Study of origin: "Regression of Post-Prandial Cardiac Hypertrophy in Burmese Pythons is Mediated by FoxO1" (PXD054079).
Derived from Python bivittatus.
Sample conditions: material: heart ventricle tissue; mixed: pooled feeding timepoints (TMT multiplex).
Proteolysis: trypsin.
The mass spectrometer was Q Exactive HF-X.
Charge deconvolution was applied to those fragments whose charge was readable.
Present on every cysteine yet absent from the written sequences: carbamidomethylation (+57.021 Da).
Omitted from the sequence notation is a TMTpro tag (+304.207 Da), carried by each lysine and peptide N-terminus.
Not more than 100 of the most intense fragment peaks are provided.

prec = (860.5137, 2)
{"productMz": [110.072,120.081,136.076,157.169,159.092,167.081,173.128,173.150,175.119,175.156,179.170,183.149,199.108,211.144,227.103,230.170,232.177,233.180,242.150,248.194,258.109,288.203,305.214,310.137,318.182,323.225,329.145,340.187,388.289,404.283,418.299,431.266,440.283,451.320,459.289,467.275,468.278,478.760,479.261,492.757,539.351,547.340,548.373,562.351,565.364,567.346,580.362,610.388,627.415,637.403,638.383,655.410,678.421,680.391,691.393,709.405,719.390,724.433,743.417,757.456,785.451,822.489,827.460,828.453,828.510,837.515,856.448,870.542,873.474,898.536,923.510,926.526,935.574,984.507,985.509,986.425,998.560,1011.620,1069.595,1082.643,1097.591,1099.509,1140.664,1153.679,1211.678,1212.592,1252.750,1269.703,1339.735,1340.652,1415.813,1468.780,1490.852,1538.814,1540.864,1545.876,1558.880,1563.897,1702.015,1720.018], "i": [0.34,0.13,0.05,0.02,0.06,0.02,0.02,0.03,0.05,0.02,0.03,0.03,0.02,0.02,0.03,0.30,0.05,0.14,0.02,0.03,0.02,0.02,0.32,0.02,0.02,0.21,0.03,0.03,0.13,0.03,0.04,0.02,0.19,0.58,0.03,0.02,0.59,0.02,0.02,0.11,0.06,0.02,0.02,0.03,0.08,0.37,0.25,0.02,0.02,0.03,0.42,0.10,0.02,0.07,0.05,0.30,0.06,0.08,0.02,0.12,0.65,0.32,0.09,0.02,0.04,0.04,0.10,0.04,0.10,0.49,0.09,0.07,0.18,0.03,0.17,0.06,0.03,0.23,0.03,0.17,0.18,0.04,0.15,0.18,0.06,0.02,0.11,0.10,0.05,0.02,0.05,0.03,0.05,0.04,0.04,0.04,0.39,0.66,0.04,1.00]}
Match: YVAFIIEEK, near certain, 99%
Modifications: only the fixed ones
Chemical formula: C70[13C]14H132N12[15N]4O21
Calculated monoisotopic mass: 1719.0104 Da
Precursor mass error: +1.4 ppm
Explained intensity: 59%
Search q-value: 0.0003
Precursor neutral mass: 1719.013 Da
Residues the ladder does not order: none
Fragment matches: precursor at 1720.018 | b4 at 785.451 | b1 at 468.278 | y1 at 451.320 | b5 at 898.536 | b3 at 638.383 | b2 at 567.346 | y4 at 822.489 | cleaved tag at 305.214 | y3 at 709.405 | y2 at 580.362 | b6 at 1011.620 | a1 at 440.283 | y5 at 935.574 | y7 at 1153.679 | y6 at 1082.643 | b7 at 1140.664 | Imm-F at 120.081 | a4 at 757.456 | y8 at 1252.750 | b8 at 1269.703 | a2 at 539.351 | y3-H2O at 691.393 | Imm-Y at 136.076 | a5 at 870.542 | y2-H2O at 562.351 | y5-H2O^2 at 459.289 | a3 at 610.388 | internal VAF at 318.182 | internal VAFI at 431.266